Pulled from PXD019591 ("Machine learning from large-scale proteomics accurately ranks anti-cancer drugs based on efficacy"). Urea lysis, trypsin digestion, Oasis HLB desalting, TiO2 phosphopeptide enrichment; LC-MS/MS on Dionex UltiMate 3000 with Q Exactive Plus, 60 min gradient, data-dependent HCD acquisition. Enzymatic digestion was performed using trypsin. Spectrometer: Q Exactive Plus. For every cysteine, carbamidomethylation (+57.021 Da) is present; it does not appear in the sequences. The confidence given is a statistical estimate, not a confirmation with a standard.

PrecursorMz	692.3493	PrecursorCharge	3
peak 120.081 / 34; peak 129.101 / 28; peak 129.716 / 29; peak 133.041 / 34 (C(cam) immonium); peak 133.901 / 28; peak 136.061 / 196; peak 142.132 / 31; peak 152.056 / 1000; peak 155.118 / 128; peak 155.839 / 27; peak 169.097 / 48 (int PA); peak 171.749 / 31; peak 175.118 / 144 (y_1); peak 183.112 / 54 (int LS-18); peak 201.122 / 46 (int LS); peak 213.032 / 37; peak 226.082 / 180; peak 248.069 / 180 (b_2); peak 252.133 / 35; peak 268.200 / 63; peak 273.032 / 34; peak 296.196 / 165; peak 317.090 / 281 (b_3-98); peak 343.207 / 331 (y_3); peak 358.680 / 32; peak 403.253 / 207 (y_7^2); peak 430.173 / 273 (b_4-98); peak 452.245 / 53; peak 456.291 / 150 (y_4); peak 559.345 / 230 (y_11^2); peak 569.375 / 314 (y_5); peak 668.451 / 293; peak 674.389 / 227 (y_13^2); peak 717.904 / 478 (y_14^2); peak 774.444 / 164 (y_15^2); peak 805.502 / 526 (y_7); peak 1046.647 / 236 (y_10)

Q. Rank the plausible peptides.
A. SCS[+79.9663]LLSTEAGALHVLLPAR (95%)

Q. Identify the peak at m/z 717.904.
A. The peak at m/z 717.904 belongs to y_14^2, i.e. the last 14 residues (STEAGALHVLLPAR), charge 2+.

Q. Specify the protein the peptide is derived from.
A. Tyrosine-protein kinase JAK3 (JAK3, P52333), residues 15 to 33.